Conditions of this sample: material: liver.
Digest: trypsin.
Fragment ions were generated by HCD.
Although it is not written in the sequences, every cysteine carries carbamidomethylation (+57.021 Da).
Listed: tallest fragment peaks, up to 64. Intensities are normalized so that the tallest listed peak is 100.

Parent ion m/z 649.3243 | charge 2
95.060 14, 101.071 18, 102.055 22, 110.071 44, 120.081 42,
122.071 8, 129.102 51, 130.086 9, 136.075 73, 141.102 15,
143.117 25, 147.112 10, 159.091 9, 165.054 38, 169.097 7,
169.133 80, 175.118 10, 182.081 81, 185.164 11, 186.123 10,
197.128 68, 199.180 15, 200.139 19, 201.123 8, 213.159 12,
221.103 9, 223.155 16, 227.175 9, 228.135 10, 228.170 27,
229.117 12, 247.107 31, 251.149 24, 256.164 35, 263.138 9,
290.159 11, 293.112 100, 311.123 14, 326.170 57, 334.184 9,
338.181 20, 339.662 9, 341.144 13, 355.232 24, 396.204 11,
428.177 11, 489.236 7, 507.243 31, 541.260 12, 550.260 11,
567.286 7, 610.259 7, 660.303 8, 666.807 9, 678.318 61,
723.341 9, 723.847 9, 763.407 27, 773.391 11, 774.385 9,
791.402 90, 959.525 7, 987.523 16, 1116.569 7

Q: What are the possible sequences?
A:
- HISPDQLPVEY | 99%

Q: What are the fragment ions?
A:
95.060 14 [?], 101.071 18 [imm. Q], 102.055 22 [imm. E], 110.071 44 [imm. H], 120.081 42 [?],
122.071 8 [?], 129.102 51 [?], 130.086 9 [?], 136.075 73 [imm. Y], 141.102 15 [?],
143.117 25 [?], 147.112 10 [?], 159.091 9 [?], 165.054 38 [?], 169.097 7 [?],
169.133 80 [int. PV-CO], 175.118 10 [?], 182.081 81 [y1], 185.164 11 [?], 186.123 10 [?],
197.128 68 [int. PV], 199.180 15 [?], 200.139 19 [?], 201.123 8 [int. IS], 213.159 12 [?],
221.103 9 [?], 223.155 16 [a2], 227.175 9 [?], 228.135 10 [?], 228.170 27 [?],
229.117 12 [int. VE], 247.107 31 [?], 251.149 24 [b2], 256.164 35 [?], 263.138 9 [?],
290.159 11 [?], 293.112 100 [y2-H2O], 311.123 14 [y2], 326.170 57 [int. PVE], 334.184 9 [?],
338.181 20 [b3], 339.662 9 [b6++], 341.144 13 [int. PDQ], 355.232 24 [?], 396.204 11 [b7++],
428.177 11 [int. SPDQ], 489.236 7 [y4-H2O], 507.243 31 [y4], 541.260 12 [?], 550.260 11 [b5],
567.286 7 [?], 610.259 7 [?], 660.303 8 [b6-H2O], 666.807 9 [?], 678.318 61 [b6],
723.341 9 [?], 723.847 9 [?], 763.407 27 [a7], 773.391 11 [b7-H2O], 774.385 9 [?],
791.402 90 [b7], 959.525 7 [a9], 987.523 16 [b9], 1116.569 7 [b10]